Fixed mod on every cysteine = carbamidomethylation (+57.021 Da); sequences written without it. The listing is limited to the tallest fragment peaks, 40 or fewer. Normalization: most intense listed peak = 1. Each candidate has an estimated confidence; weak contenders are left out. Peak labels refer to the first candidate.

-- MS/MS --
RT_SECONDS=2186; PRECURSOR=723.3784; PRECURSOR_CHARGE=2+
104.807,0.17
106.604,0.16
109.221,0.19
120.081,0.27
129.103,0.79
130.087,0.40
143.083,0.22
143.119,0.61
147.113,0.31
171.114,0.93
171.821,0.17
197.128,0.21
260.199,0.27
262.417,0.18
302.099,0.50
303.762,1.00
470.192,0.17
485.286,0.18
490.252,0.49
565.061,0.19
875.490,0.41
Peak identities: b2 at 171.114, y1-H2O at 129.103, a2 at 143.119, int. ADD at 302.099, y4 at 490.252, y8 at 875.490, y1-NH3 at 130.087, y1 at 147.113, y2 at 260.199, int. AA at 143.083
Leading candidate: VAADDVSAVKDDLK
How sure: 0.90
PTMs: none
Chemical formula: C61H104N16O24
Theoretical neutral mass: 1444.7409 Da
Precursor mass error: +0.9 ppm
Bonds covered: 5 of 13
Organism: Drosophila melanogaster
Neutral mass: 1444.742 Da
Stretches of unproven order: V1-A2, A3-V6, S7-K10

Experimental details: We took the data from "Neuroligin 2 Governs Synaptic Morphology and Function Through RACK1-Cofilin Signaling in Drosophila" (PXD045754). Sampled organism(s): Drosophila melanogaster. Sample conditions: extract: affinity pull-down. Digestion enzyme: trypsin. Spectra were acquired by HCD fragmentation; the instrument was Q Exactive.